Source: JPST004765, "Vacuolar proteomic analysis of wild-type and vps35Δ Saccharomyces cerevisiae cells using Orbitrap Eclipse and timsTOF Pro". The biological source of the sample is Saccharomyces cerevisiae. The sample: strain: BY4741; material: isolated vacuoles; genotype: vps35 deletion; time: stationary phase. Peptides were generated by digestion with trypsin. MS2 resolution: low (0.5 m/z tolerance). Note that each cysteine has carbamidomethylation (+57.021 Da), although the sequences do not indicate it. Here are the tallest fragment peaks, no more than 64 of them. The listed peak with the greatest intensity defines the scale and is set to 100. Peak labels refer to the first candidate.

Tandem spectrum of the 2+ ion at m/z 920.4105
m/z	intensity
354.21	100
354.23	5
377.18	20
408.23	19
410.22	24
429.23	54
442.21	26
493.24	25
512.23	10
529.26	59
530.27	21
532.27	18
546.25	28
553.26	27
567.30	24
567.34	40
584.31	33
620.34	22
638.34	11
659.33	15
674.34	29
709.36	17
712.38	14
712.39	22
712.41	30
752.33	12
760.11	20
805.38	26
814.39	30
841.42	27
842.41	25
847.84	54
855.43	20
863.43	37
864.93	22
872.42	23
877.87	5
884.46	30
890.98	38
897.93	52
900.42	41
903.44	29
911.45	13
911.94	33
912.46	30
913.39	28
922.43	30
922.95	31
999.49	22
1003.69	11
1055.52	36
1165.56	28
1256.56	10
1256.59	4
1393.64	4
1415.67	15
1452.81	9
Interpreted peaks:
584.31,y6
712.41,y7
841.42,y8
1055.52,y10
863.43,y16(2+)
529.26,b5
900.42,b8
999.49,b9
1256.56,b11
354.21,y3-NH3
410.22,y4-H2O
567.30,y6-NH3
1165.56,y11-H2O
512.23,b5-NH3
872.42,a8
911.45,p-H2O(2+)
530.27,b5 iso1
Possible identities:
- NVEDAQQDVEQGVGHTN | fairly confident, 90%
Modifications: none
Molecular formula: C73H114N24O32
Mass error: +1.8 ppm
Cleavages seen: 7 of 16
Taxon: Saccharomyces cerevisiae